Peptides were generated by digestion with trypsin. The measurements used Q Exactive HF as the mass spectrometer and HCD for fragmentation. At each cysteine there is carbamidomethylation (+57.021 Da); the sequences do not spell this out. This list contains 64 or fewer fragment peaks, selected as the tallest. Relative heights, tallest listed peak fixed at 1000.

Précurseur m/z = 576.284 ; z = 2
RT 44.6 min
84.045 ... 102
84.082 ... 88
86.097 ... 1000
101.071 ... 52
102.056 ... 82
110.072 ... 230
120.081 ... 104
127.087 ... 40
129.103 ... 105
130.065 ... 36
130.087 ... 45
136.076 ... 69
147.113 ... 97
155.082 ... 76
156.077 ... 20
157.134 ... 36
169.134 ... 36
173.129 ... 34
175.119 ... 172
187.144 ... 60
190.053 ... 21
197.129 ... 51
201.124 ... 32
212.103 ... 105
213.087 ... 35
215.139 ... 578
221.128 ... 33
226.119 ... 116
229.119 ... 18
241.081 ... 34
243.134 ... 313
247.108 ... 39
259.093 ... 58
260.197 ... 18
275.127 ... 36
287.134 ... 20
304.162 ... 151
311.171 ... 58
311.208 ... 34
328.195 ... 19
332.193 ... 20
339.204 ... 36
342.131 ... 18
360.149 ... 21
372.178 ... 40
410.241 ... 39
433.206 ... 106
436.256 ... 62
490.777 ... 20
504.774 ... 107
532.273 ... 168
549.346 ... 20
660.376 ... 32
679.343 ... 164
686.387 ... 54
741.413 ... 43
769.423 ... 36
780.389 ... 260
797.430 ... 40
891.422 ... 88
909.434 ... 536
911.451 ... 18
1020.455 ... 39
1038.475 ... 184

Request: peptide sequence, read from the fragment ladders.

The precursor is at m/z 576.284, its charge is 2+, and its neutral mass is 1150.553 Da.

With water plus a proton (19.018) as the starting point, the y ladder from the C-terminus reads:
y1 175.119: +156.101 = R
y2 304.162: +129.043 = E
y3 433.206: +129.044 = E
y4 532.273: +99.067 = V
y5 679.343: +147.070 = F
y6 780.389: +101.046 = T
y7 909.434: +129.045 = E
y8 1038.475: +129.041 = E
Last y -> MH+ (whole peptide): 113.09 = L/I

From the N-terminus, the b series, with one proton (1.007) as its origin:
b2 243.134: +242.127 = a gap (could be E + L/I, or K + N, in either order)
b3 372.178: +129.044 = E

Answer: the peptide is IEETFVEER, with calculated mass 1150.551 Da. Note that the steps do not separate L from I.

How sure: very high, 99%
Identified fragments:
| m/z | ion |
|---|---|
| 86.097 | imm L/I |
| 215.139 | a2 |
| 909.434 | y7 |
| 243.134 | b2 |
| 780.389 | y6 |
| 1038.475 | y8 |
| 175.119 | y1 |
| 532.273 | y4 |
| 679.343 | y5 |
| 304.162 | y2 |
| 433.206 | y3 |
| 120.081 | imm F |
| 84.045 | imm E-H2O |
| 891.422 | y7-H2O |
| 102.056 | imm E |
| 259.093 | EE internal |
| 372.178 | b3 |
| 241.081 | EE-H2O internal |
| 201.124 | VE-CO internal |
| 287.134 | y2-NH3 |
| 229.119 | VE internal |